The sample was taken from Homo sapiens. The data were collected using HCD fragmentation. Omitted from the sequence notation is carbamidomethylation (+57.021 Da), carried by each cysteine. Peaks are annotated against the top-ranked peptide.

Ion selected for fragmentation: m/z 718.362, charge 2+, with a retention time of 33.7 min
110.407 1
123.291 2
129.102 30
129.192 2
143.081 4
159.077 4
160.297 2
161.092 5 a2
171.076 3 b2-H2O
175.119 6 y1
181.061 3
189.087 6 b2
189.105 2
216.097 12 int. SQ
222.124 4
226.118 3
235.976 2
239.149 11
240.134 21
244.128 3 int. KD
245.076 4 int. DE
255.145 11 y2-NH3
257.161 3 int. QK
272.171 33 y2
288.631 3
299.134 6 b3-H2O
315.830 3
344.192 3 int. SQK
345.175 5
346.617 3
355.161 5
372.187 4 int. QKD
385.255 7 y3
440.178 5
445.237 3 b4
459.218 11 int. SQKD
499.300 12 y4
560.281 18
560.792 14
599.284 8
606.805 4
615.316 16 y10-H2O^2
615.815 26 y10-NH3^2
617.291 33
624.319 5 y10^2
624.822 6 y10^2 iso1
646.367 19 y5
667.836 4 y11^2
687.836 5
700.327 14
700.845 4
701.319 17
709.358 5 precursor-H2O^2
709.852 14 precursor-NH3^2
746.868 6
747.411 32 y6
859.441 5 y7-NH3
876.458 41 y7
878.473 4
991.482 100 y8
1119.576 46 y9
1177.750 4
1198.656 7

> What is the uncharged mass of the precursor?
In daltons, 1434.709, from (m/z − 1.00728) × 2.

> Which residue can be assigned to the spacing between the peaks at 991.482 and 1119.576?
The spacing of 128.094 matches lysine (K), whose residue mass is 128.095.

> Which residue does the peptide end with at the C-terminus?
It is arginine (R).

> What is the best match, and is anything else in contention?
TSQKDETFNLPR 99%